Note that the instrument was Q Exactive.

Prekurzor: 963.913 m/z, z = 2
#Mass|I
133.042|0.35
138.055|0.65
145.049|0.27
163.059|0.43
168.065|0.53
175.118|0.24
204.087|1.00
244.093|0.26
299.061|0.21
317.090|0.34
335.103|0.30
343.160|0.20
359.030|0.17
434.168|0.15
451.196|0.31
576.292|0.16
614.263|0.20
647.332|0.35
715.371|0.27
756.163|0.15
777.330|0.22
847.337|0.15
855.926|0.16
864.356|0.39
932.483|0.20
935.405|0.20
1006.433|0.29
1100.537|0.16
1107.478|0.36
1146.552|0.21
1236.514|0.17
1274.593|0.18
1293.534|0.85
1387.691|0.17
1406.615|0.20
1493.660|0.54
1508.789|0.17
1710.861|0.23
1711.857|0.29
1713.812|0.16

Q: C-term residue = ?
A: Lysine (K)

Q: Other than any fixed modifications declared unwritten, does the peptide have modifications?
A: Yes, the peptide is modified: carbamidomethylation on C3 and carbamidomethylation on C17.

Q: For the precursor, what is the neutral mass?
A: The m/z less the proton mass (1.00728), all multiplied by 2, is 1925.811 Da.

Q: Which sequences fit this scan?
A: SSC[Carbamidomethyl]VSLGETAASYYGSC[Carbamidomethyl]K
Conf.: near certain, 99%

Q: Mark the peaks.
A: 451.196 y4; 614.263 y5 +Y; 777.330 y6 +Y; 864.356 y7 +S; 935.405 y8 +A; 1006.433 y9 +A; 1107.478 y10 +T; 1236.514 y11 +E; 1293.534 y12 +G; 1406.615 y13 +L; 1493.660 y14 +S; 335.103 b3 +SSC[Carbamidomethyl]; 434.168 b4 +V; 847.337 y7-NH3; 317.090 b3-H2O; 133.042 immonium C(cam)

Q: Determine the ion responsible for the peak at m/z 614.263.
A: Peak at m/z 614.263, assigned y5: the last 5 residues (YGSCK), charge 1+.

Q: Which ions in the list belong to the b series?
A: b3 and b4.

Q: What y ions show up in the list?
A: y4, y5, y6, y7, y8, y9, y10, y11, y12, y13 and y14.